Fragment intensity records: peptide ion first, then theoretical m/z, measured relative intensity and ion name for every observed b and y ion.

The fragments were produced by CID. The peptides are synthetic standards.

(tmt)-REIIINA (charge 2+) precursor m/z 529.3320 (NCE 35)
mz 204.098 I 10 ann y2
mz 317.182 I 4 ann y3
mz 371.245 I 32 ann b4^2+
mz 386.271 I 6 ann b1
mz 427.787 I 60 ann b5^2+
mz 430.266 I 2 ann y4
mz 484.808 I 100 ann b6^2+
mz 515.314 I 8 ann b2
mz 543.350 I 2 ann y5
mz 628.398 I 7 ann b3
mz 741.482 I 27 ann b4
mz 854.566 I 33 ann b5
mz 968.609 I 1 ann b6

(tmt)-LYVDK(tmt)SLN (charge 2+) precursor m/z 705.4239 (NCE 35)
mz 343.254 I 19 ann b1
mz 506.318 I 18 ann b2
mz 539.339 I 17 ann b5^2+
mz 582.855 I 41 ann b6^2+
mz 605.386 I 10 ann b3
mz 639.397 I 100 ann b7^2+
mz 690.435 I 49 ann y4
mz 720.413 I 68 ann b4
mz 805.462 I 12 ann y5
mz 904.530 I 13 ann y6
mz 1067.593 I 23 ann y7
mz 1164.703 I 3 ann b6

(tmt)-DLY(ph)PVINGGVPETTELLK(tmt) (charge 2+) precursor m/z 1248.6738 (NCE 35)
mz 376.276 I 10 ann y1
mz 458.281 I 8 ann b2
mz 489.360 I 5 ann y2
mz 602.444 I 6 ann y3
mz 629.876 I 1 ann y9^2+
mz 658.387 I 1 ann y10^2+
mz 701.311 I 28 ann b3
mz 731.486 I 4 ann y4
mz 743.919 I 1 ann y12^2+
mz 798.364 I 2 ann b4
mz 800.461 I 2 ann y13^2+
mz 832.534 I 4 ann y5
mz 849.996 I 1 ann y14^2+
mz 897.432 I 12 ann b5
mz 898.522 I 5 ann y15^2+
mz 933.582 I 9 ann y6
mz 1010.516 I 23 ann b6
mz 1020.037 I 2 ann y16^2+
mz 1062.624 I 2 ann y7
mz 1076.579 I 3 ann y17^2+
mz 1124.559 I 18 ann b7
mz 1159.677 I 100 ann y8
mz 1181.581 I 11 ann b8
mz 1238.602 I 3 ann b9
mz 1258.746 I 7 ann y9
mz 1315.767 I 9 ann y10
mz 1337.670 I 53 ann b10
mz 1372.788 I 19 ann y11
mz 1434.723 I 2 ann b11
mz 1486.831 I 19 ann y12
mz 1563.766 I 4 ann b12
mz 1599.916 I 9 ann y13
mz 1664.813 I 2 ann b13
mz 1698.984 I 2 ann y14
mz 1765.861 I 1 ann b14
mz 1796.037 I 28 ann y15
mz 1894.904 I 2 ann b15

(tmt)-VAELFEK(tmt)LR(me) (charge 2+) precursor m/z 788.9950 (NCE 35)
mz 302.219 I 9 ann y2
mz 329.239 I 48 ann b1
mz 400.276 I 30 ann b2
mz 468.297 I 4 ann y5^2+
mz 524.839 I 33 ann y6^2+
mz 529.318 I 92 ann b3
mz 589.361 I 5 ann y7^2+
mz 624.879 I 18 ann y8^2+
mz 638.389 I 59 ann b7^2+
mz 642.402 I 56 ann b4
mz 659.477 I 60 ann y3
mz 694.931 I 100 ann b8^2+
mz 788.519 I 1 ann y4
mz 789.471 I 2 ann b5
mz 918.513 I 63 ann b6
mz 935.588 I 59 ann y5
mz 1048.672 I 62 ann y6
mz 1177.714 I 34 ann y7
mz 1248.751 I 94 ann y8
mz 1275.771 I 21 ann b7
mz 1388.855 I 35 ann b8

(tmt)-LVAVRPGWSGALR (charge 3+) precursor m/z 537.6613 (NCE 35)
mz 175.119 I 20 ann y1
mz 343.254 I 22 ann b1
mz 384.768 I 90 ann b5^2+
mz 416.262 I 14 ann y4
mz 422.227 I 17 ann y8^2+
mz 442.323 I 25 ann b2
mz 461.805 I 3 ann b7^2+
mz 500.278 I 3 ann y9^2+
mz 503.294 I 32 ann y5
mz 513.360 I 51 ann b3
mz 549.812 I 2 ann y10^2+
mz 554.845 I 3 ann b8^2+
mz 585.331 I 14 ann y11^2+
mz 598.361 I 3 ann b9^2+
mz 612.428 I 34 ann b4
mz 626.872 I 25 ann b10^2+
mz 634.865 I 32 ann y12^2+
mz 662.390 I 88 ann b11^2+
mz 689.373 I 15 ann y6
mz 718.932 I 69 ann b12^2+
mz 746.394 I 17 ann y7
mz 768.529 I 3 ann b5
mz 843.447 I 100 ann y8
mz 1323.773 I 3 ann b11

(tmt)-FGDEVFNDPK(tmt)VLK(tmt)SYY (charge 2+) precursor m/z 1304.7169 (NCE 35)
mz 549.287 I 16 ann b3
mz 678.330 I 8 ann b4
mz 728.452 I 13 ann y8^2+
mz 777.398 I 7 ann b5
mz 789.434 I 4 ann y4
mz 902.518 I 5 ann y5
mz 916.522 I 1 ann y11^2+
mz 924.466 I 5 ann b6
mz 1001.587 I 3 ann y6
mz 1030.577 I 4 ann y13^2+
mz 1038.509 I 7 ann b7
mz 1089.132 I 6 ann b13^2+
mz 1116.601 I 2 ann y15^2+
mz 1132.648 I 2 ann b14^2+
mz 1153.536 I 100 ann b8
mz 1214.180 I 3 ann b15^2+
mz 1455.898 I 97 ann y8
mz 1570.925 I 4 ann y9
mz 1607.847 I 2 ann b10
mz 1684.967 I 3 ann y10
mz 1706.915 I 2 ann b11
mz 1820.000 I 2 ann b12
mz 1832.036 I 3 ann y11
mz 1931.104 I 1 ann y12

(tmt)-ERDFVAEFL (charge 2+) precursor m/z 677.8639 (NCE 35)
mz 279.170 I 9 ann y2
mz 359.213 I 2 ann b1
mz 389.208 I 3 ann b4^2+
mz 438.742 I 9 ann b5^2+
mz 474.261 I 19 ann b6^2+
mz 515.314 I 2 ann b2
mz 538.782 I 100 ann b7^2+
mz 578.318 I 1 ann y5
mz 612.317 I 54 ann b8^2+
mz 630.341 I 25 ann b3
mz 725.387 I 4 ann y6
mz 777.409 I 2 ann b4
mz 876.478 I 7 ann b5
mz 947.515 I 9 ann b6
mz 996.515 I 3 ann y8
mz 1076.557 I 20 ann b7
mz 1223.626 I 2 ann b8

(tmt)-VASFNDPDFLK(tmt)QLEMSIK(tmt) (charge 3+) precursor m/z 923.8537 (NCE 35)
mz 329.239 I 4 ann b1
mz 376.276 I 6 ann y1
mz 400.276 I 3 ann b2
mz 487.308 I 2 ann b3
mz 489.360 I 2 ann y2
mz 576.392 I 4 ann y3
mz 634.376 I 2 ann b4
mz 707.432 I 7 ann y4
mz 717.941 I 2 ann y8^2+
mz 748.419 I 3 ann b5
mz 774.483 I 3 ann y9^2+
mz 836.475 I 5 ann y5
mz 846.972 I 5 ann b11^2+
mz 848.018 I 26 ann y10^2+
mz 863.446 I 55 ann b6
mz 905.531 I 1 ann y11^2+
mz 911.001 I 3 ann b12^2+
mz 949.559 I 4 ann y6
mz 954.057 I 100 ann y12^2+
mz 967.543 I 5 ann b13^2+
mz 1011.571 I 2 ann y13^2+
mz 1032.064 I 9 ann b14^2+
mz 1068.592 I 3 ann y14^2+
mz 1075.526 I 11 ann b8
mz 1077.618 I 5 ann y7
mz 1097.585 I 4 ann b15^2+
mz 1141.101 I 1 ann b16^2+
mz 1142.127 I 4 ann y15^2+
mz 1185.643 I 5 ann y16^2+
mz 1197.643 I 2 ann b17^2+
mz 1221.161 I 10 ann y17^2+
mz 1222.594 I 4 ann b9
mz 1434.875 I 1 ann y8

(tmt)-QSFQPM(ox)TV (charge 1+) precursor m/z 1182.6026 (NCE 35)
mz 358.229 I 3 ann b1
mz 445.261 I 6 ann b2
mz 463.222 I 2 ann y4
mz 591.281 I 1 ann y5
mz 592.329 I 13 ann b3
mz 720.388 I 100 ann b4
mz 738.349 I 1 ann y6
mz 817.441 I 2 ann b5
mz 964.476 I 6 ann b6
mz 1065.524 I 16 ann b7